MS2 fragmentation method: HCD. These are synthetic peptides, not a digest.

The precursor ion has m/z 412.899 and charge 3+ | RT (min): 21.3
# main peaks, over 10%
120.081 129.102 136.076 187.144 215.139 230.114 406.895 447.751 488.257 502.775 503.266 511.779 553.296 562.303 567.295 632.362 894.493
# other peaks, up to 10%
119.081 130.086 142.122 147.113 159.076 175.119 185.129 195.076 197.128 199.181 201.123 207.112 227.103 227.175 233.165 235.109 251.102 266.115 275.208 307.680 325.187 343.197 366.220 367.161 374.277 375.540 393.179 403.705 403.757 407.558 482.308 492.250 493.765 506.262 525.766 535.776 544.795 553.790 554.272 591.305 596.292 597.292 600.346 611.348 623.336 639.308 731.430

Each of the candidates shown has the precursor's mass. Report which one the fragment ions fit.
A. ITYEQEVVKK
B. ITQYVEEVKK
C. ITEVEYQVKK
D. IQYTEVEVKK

ITQYVEEVKK, labeled B. b and y ions that find a matching peak: 6 for A, 13 for B, 6 for C and 7 for D.

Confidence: 99%
Assignments:
- y1-H2O, 129.102
- y1-NH3, 130.086
- Imm-Y, 136.076
- y1, 147.113
- a2, 187.144
- b2-H2O, 197.128
- b2, 215.139
- internal TQ, 230.114
- y2, 275.208
- y5-H2O²⁺, 307.680
- b3-H2O, 325.187
- b3, 343.197
- y6²⁺, 366.220
- y3, 374.277
- internal TQY, 393.179
- prec-H2O³⁺, 406.895
- y7²⁺, 447.751
- internal TQYV, 492.250
- y8-H2O²⁺, 502.775
- y8-NH3²⁺, 503.266
- b4, 506.262
- y8²⁺, 511.779
- y9-H2O²⁺, 553.296
- y9-NH3²⁺, 553.790
- y9²⁺, 562.303
- y5, 632.362
- y6, 731.430
- y7, 894.493